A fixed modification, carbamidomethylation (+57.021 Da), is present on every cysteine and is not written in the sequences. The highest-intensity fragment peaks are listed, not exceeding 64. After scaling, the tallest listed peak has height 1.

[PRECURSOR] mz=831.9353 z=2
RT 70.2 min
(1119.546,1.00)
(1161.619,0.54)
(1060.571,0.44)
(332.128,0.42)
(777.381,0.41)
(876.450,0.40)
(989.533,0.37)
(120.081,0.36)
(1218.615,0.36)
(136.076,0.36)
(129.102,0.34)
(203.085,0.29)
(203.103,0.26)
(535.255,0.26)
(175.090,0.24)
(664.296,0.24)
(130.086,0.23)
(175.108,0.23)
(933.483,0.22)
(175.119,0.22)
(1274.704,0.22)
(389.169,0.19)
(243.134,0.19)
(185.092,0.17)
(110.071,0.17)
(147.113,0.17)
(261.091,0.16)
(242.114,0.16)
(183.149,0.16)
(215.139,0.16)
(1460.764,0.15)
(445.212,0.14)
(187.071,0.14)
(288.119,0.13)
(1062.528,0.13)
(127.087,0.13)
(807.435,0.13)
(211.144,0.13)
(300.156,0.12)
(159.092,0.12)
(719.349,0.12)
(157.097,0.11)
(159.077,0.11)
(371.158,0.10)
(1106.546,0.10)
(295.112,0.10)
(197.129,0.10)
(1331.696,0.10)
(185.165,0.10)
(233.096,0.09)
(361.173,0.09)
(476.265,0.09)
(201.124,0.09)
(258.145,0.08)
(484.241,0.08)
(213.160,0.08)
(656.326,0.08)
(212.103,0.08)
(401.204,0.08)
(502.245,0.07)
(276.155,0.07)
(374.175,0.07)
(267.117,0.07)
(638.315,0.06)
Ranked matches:
1) TTGELTALVLECVEK (confident)
Modified residues: only the fixed ones
Peak identities:
m/z 129.102: y(1)-H2O+
m/z 130.086: y(1)-NH3+
m/z 147.113: y(1)+
m/z 175.108: a(2)+
m/z 185.092: b(2)-H2O+
m/z 203.103: b(2)+
m/z 242.114: b(3)-H2O+
m/z 258.145: y(2)-H2O+
m/z 276.155: y(2)+
m/z 288.119: int(TGE)
m/z 300.156: int(GEL)
m/z 361.173: a(4)+
m/z 371.158: b(4)-H2O+
m/z 389.169: b(4)+
m/z 401.204: int(TGEL)
m/z 484.241: b(5)-H2O+
m/z 502.245: b(5)+
m/z 535.255: y(4)+
m/z 656.326: b(7)-H2O+
m/z 664.296: y(5)+
m/z 777.381: y(6)+
m/z 876.450: y(7)+
m/z 989.533: y(8)+
m/z 1060.571: y(9)+
m/z 1161.619: y(10)+
m/z 1274.704: y(11)+
m/z 1460.764: y(13)+

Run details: The proteins were cleaved with trypsin. Acquisition: HCD on Orbitrap Exploris 480.